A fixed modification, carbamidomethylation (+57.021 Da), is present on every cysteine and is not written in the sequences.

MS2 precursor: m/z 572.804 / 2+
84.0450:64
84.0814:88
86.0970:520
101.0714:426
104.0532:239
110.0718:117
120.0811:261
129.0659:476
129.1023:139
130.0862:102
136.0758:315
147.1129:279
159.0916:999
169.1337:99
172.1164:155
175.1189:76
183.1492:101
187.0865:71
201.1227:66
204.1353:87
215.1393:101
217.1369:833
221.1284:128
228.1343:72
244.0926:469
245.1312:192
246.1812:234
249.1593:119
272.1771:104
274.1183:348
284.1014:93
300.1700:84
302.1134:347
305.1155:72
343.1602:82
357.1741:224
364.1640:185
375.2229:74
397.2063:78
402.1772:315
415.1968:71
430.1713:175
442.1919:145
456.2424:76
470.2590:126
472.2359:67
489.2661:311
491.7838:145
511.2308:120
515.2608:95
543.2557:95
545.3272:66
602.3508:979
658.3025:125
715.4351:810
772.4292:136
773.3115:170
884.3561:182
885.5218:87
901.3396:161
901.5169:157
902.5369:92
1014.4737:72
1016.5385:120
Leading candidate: GADWIINEVK, probability 0.99
Modifications: none
Chemical formula: C52H81N13O16
Intensity explained: 64%
Bonds covered: 8 of 9
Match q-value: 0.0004
From protein: NADH dehydrogenase [ubiquinone] flavoprotein 1, mitochondrial (PSYICH_LOCUS5949, A0A9P0GCY7)
Position in protein: 87-96
Organism: Psylliodes chrysocephalus
Observed mass: 1143.593 Da
Peak labels: 84.0450 imm. E-H2O, 84.0814 imm. K-NH3, 86.0970 imm. L/I, 101.0714 a(2), 129.0659 b(2), 129.1023 y(1)-H2O, 130.0862 y(1)-NH3, 147.1129 y(1), 159.0916 imm. W, 228.1343 internal IN, 244.0926 b(3), 246.1812 y(2), 272.1771 internal WI-CO, 274.1183 internal DW-CO, 300.1700 internal WI, 302.1134 internal DW, 343.1602 internal NEV, 357.1741 internal INE, 375.2229 y(3), 402.1772 a(4), 415.1968 internal DWI, 430.1713 b(4), 456.2424 internal INEV, 470.2590 internal IINE, 472.2359 y(4)-NH3, 489.2661 y(4), 515.2608 a(5), 543.2557 b(5), 602.3508 y(5), 715.4351 y(6), 901.5169 y(7), 1016.5385 y(8)
Looks chimeric with: MLQDFFCGK (2+), giving 204.1353 y(2), 245.1312 b(2), 364.1640 y(3), 511.2308 y(4), 658.3025 y(5), 1014.4737 y(8)

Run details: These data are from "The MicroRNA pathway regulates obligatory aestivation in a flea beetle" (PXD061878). Species of origin: Psylliodes chrysocephalus. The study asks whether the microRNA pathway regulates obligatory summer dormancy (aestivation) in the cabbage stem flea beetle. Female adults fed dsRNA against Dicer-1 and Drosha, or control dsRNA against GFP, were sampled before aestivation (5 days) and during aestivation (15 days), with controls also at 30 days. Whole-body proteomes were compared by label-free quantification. The sample: material: whole body, adult females (pool of 4). Protease for the digest: trypsin. The peptide ions were fragmented by HCD; the mass spectrometer was Q Exactive.